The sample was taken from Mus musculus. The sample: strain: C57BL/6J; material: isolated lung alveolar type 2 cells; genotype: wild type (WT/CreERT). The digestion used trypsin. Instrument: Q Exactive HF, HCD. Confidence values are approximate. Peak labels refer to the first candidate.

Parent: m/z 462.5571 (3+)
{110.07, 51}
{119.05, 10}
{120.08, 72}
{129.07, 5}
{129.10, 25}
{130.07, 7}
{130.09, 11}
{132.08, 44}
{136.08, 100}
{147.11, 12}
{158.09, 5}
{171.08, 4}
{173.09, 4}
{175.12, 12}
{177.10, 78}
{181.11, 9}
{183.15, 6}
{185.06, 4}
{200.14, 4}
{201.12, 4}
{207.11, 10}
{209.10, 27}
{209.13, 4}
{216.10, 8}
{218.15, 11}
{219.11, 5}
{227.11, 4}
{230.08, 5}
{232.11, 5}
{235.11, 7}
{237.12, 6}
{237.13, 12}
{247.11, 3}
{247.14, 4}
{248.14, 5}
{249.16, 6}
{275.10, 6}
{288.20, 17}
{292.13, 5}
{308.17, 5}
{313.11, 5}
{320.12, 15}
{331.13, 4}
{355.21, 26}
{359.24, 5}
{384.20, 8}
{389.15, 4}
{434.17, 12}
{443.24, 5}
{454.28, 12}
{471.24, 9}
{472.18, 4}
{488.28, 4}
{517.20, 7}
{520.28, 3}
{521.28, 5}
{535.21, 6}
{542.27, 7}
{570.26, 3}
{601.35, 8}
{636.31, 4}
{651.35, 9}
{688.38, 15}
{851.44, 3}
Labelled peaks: y1 +K (147.11); y2 +A (218.15); y3 +H (355.21); y4 +V (454.28); y5 +F (601.35); y6 +S (688.38); y7 +Y (851.44); b2 +[Carbamidomethyl]-FD (320.12); b3 +N (434.17); b4 +T (535.21); y1-H2O (129.10); y1-NH3 (130.09); y2-H2O (200.14); y2-NH3 (201.12); b4-H2O (517.20); a1 (177.10); a2 (292.13); int. HA-CO (181.11); int. SF-CO (207.11); int. HA (209.10); int. NT (216.10); int. DN (230.08); int. SF (235.11); int. VH (237.13); int. FV (247.14); int. VHA (308.17); int. DNT-H2O (313.11); int. DNT (331.13); int. FVH (384.20); int. SFVH (471.24); imm H (110.07); imm F (120.08); imm Y (136.08)
Assignment: [Carbamidomethyl]-FDNTYSFVHAK (70%); or something else (30%)